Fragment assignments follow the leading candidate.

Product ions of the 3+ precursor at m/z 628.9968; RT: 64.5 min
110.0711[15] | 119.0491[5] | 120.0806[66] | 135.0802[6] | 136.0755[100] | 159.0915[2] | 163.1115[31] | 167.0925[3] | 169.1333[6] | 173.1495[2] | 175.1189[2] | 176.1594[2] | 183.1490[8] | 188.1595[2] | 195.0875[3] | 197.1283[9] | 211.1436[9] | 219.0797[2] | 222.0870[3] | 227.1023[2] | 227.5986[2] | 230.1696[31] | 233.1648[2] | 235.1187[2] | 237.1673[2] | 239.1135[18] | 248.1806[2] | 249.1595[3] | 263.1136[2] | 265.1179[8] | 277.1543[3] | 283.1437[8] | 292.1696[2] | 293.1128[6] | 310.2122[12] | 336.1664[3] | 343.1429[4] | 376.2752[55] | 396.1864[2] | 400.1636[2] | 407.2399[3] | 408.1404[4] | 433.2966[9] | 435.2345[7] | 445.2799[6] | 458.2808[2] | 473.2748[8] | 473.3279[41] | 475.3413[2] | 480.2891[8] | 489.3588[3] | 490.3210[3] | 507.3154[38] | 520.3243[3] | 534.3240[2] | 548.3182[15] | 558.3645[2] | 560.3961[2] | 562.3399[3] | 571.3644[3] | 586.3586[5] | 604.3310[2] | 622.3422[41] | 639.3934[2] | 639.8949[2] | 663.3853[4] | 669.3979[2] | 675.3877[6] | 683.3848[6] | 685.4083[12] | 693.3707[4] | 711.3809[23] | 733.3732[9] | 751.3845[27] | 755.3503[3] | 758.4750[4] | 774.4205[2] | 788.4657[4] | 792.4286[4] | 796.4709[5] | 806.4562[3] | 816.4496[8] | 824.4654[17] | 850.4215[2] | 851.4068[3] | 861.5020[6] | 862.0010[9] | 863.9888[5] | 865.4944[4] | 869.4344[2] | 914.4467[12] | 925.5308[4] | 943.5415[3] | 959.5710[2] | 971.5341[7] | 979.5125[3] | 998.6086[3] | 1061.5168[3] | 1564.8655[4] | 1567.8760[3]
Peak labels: 376.28 -> y1 +K(tmt), 507.32 -> y2 +M, 622.34 -> y3 +D, 751.38 -> y4 +E, 914.45 -> y5 +Y, 1061.52 -> y6 +F, 239.11 -> b2 +TH, 336.17 -> b3 +P, 435.23 -> b4 +V, 548.32 -> b5 +L, 711.38 -> b6 +Y, 824.47 -> b7 +L, 971.53 -> b8 +F, 755.35 -> b12++, 604.33 -> y3-H2O, 733.37 -> y4-H2O, 693.37 -> b6-H2O, 806.46 -> b7-H2O, 407.24 -> a4, 520.32 -> a5, 683.38 -> a6, 796.47 -> a7, 943.54 -> a8, 169.13 -> internal-PV-CO, 197.13 -> internal-PV, 235.12 -> internal-HP, 249.16 -> internal-LY-CO, 265.12 -> internal-YE-CO, 277.15 -> internal-LY, 293.11 -> internal-YE, 310.21 -> internal-PVL, 408.14 -> internal-YED, 473.27 -> internal-PVLY, 586.36 -> internal-PVLYL, 110.07 -> imm. H, 120.08 -> imm. F, 136.08 -> imm. Y, 230.17 -> cleaved tag
Call: THPVLYLFYEDMK(tmt)
Confidence: 99%
Precursor error: -0.5 ppm
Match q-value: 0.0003

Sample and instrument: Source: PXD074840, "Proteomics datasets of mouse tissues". Origin (species): Mus musculus. Sample details: strain: C57BL/6N; sex: male and female mixed in TMT set. Cleavage enzyme: trypsin. The fragmentation method was HCD, and the measurements were made on Orbitrap Exploris 240.